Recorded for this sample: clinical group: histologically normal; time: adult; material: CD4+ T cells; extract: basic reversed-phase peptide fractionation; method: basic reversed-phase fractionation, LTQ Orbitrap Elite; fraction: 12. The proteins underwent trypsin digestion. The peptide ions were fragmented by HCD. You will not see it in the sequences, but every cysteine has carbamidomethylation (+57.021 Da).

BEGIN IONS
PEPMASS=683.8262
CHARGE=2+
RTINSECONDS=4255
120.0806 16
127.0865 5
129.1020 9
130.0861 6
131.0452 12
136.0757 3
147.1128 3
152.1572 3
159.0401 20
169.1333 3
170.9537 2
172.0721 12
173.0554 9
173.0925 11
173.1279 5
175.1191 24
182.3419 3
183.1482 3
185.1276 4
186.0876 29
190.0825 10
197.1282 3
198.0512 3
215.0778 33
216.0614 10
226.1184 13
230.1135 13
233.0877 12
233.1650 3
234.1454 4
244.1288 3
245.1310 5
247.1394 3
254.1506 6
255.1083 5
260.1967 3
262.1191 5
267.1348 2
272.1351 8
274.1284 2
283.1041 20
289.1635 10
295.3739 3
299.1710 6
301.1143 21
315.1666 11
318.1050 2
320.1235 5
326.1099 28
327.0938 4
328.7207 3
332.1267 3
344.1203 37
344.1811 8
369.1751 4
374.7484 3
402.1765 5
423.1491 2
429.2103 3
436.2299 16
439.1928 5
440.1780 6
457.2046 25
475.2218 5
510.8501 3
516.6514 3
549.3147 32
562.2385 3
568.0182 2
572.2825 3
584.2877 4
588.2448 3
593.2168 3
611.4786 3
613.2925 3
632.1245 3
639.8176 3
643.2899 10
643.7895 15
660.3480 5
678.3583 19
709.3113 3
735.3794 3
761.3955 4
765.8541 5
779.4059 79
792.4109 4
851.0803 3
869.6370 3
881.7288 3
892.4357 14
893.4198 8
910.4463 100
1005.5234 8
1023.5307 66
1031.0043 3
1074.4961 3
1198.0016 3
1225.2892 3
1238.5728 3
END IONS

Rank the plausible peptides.
(carb)-DGQLMTELFNR [confident]

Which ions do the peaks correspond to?
120.0806 (imm(F)), 131.0452 (a1), 159.0401 (b1), 175.1191 (y1), 186.0876 (internal-GQ), 198.0512 (b2-H2O), 216.0614 (b2), 245.1310 (internal-LM), 262.1191 (internal-FN), 272.1351 (y2-NH3), 289.1635 (y2), 299.1710 (internal-GQL), 326.1099 (b3-H2O), 327.0938 (b3-NH3), 344.1203 (b3), 344.1811 (internal-TEL), 429.2103 (a4), 436.2299 (y3), 439.1928 (b4-H2O), 440.1780 (b4-NH3), 457.2046 (b4), 475.2218 (internal-LMTE), 549.3147 (y4), 588.2448 (b5), 660.3480 (y5-H2O), 678.3583 (y5), 761.3955 (y6-H2O), 779.4059 (y6), 892.4357 (y7-H2O), 893.4198 (y7-NH3), 910.4463 (y7), 1005.5234 (y8-H2O), 1023.5307 (y8)

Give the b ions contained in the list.
b1, b2, b3, b4 and b5.

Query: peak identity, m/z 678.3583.
The peak at m/z 678.3583 is the ion y5, which here means the last 5 residues (ELFNR), charge 1+.

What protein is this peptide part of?
Threonine synthase-like 1 (THNSL1, Q8IYQ7), residues 583 to 593.

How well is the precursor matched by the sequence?
Theoretical m/z 683.8246; mass error +2.3 ppm.